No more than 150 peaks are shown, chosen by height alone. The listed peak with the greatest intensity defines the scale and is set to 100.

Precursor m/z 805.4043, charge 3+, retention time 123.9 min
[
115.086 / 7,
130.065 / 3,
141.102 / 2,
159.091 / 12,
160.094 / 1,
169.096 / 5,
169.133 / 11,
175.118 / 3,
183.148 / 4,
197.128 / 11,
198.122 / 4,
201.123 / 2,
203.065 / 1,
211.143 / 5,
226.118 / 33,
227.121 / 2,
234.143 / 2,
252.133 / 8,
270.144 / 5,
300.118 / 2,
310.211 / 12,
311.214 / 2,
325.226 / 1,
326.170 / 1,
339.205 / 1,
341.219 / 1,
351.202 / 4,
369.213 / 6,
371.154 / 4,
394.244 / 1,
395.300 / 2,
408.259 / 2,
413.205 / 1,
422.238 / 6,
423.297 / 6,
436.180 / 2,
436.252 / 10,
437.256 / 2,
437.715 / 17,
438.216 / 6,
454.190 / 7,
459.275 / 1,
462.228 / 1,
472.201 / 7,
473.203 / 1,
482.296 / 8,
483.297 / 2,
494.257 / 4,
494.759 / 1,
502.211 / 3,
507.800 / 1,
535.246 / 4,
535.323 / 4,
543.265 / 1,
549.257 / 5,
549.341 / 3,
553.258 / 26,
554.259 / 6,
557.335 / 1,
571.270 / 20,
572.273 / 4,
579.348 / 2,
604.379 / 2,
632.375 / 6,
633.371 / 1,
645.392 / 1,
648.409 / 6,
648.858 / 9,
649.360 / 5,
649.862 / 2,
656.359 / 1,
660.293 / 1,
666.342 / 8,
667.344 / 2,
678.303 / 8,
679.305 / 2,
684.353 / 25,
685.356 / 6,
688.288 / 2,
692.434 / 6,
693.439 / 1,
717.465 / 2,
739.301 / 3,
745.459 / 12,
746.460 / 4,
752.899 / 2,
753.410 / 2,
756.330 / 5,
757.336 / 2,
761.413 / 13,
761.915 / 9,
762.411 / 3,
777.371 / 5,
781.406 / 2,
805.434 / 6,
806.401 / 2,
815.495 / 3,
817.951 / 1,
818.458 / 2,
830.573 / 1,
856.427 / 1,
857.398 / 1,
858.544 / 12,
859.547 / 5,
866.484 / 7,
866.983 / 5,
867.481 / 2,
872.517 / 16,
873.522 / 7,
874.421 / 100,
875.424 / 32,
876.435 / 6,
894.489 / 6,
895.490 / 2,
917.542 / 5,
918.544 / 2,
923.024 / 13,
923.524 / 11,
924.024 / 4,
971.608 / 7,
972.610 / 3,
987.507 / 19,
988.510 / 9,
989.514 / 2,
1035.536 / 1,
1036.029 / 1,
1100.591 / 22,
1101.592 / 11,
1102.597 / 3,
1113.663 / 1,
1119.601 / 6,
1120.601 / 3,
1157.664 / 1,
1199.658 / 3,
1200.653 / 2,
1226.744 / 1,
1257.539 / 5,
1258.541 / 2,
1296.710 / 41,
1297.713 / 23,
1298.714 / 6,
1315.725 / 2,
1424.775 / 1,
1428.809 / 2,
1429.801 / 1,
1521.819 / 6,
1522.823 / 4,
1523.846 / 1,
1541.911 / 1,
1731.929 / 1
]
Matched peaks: 234.143 = y2, 645.392 = y6, 815.495 = y8, 408.259 = y8++, 872.517 = y9, 971.608 = y10, 1157.664 = y11, 579.348 = y11++, 781.406 = y15++, 756.330 = b8, 1257.539 = b13, 739.301 = b8-NH3, 159.091 = imm W, 160.094 = imm W M+1, 757.336 = b8 M+1, 873.522 = y9 M+1, 972.610 = y10 M+1, 1258.541 = b13 M+1
First choice: GPNMGADIPTSTDWVGGLNALLSK
Probability: 0.90
Molecular formula: C105H168N28O35S
Calculated monoisotopic mass: 2413.1948 Da
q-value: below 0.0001
Order not fixed by the main ion series: G1-I8, T10-D13, G17-L18, N19-L22, S23-K24
Likely interfering peptide: SDPATVIPLPQPVLLPVESSAER, charge 3, m/z 805.78; its peaks: 175.118 = y1, 203.065 = b2, 300.118 = b3, 371.154 = b4, 462.228 = y4, 472.201 = b5, 549.257 = y5, 571.270 = b6, 678.303 = y6, 684.353 = b7, 777.371 = y7, 874.421 = y8, 894.489 = b9, 987.507 = y9, 1100.591 = y10, 1119.601 = b11, 1199.658 = y11, 1296.710 = y12, 1315.725 = b13, 1424.775 = y13, 1428.809 = b14, 1521.819 = y14

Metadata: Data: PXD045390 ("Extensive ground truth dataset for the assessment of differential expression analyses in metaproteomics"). The enzyme used for digestion was trypsin. Run on Orbitrap Exploris 480, fragmented with HCD.